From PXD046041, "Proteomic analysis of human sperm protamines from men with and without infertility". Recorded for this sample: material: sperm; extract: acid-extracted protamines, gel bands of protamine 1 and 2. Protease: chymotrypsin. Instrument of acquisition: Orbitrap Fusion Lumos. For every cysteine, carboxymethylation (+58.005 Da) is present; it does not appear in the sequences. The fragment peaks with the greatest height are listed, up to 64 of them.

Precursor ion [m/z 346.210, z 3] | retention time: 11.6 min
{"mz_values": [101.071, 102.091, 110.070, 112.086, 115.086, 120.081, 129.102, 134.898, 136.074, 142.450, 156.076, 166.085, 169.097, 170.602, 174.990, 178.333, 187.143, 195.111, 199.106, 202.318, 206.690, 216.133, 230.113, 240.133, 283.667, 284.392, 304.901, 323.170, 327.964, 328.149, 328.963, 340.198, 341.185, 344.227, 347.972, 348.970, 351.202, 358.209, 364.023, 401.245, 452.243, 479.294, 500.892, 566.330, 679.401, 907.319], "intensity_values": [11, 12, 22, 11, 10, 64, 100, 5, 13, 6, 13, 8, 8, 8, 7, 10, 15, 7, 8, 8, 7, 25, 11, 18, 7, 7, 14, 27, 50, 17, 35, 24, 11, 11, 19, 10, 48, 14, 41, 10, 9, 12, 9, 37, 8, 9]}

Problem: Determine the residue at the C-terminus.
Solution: That is phenylalanine (F).

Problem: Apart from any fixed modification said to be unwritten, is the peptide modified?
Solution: No, there is none to report.

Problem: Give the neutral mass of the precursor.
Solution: 1035.608 Da, from (m/z − 1.00728) × 3.

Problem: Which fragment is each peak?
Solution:
  166.085 y1
  351.202 y3
  479.294 y4
  566.330 y5
  283.667 y5(2+)
  679.401 y6
  358.209 b4
  169.097 b2-NH3
  240.133 b3-NH3
  120.081 b3-H2O(2+)
  340.198 b4-H2O
  341.185 b4-NH3
  170.602 b4-H2O(2+)
  230.113 GAT internal
  344.227 SKK internal

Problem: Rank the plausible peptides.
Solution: KGATISKKGF, probability 0.99